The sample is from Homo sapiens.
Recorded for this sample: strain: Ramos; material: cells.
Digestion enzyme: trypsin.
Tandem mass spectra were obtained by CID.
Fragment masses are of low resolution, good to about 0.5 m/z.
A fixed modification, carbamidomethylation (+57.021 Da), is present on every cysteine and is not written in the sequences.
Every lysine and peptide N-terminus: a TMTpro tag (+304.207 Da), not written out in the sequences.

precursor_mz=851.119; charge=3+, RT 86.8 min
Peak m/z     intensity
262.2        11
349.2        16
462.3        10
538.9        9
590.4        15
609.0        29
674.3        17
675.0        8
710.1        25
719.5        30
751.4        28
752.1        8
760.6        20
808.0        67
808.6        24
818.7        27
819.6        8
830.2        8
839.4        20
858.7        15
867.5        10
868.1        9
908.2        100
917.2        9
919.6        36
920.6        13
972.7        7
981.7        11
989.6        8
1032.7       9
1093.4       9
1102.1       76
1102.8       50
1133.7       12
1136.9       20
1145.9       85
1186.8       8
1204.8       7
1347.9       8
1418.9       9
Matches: {"NSPNSGQSSALATLTVEQLSSR": "99%"}
Chemical formula: C99[13C]7H180N30[15N]2O40
Monoisotopic mass: 2550.3210 Da
Cleavages seen: 12 of 21
Protein match: Glucocorticoid-induced transcript 1 protein (GLCCI1, Q86VQ1)
Taxon: Homo sapiens
Measured neutral mass: 2550.335 Da
Identified fragments: 262.2 -> y2, 349.2 -> y3, 462.3 -> y4, 590.4 -> y5, 719.5 -> y6, 818.7 -> y7, 919.6 -> y8, 1032.7 -> y9, 1133.7 -> y10, 1204.8 -> y11, 989.6 -> b7, 538.9 -> b8²⁺, 1347.9 -> b11, 674.3 -> b11²⁺, 1418.9 -> b12, 710.1 -> b12²⁺, 760.6 -> b13²⁺, 867.5 -> b15²⁺, 917.2 -> b16²⁺, 981.7 -> b17²⁺, 1102.1 -> b19²⁺, 1145.9 -> b20²⁺, 1186.8 -> y11-H2O, 751.4 -> b13-H2O²⁺, 808.0 -> b14-H2O²⁺, 858.7 -> b15-H2O²⁺, 908.2 -> b16-H2O²⁺, 972.7 -> b17-H2O²⁺, 1093.4 -> b19-H2O²⁺, 1136.9 -> b20-H2O²⁺, 819.6 -> y7 13C, 920.6 -> y8 13C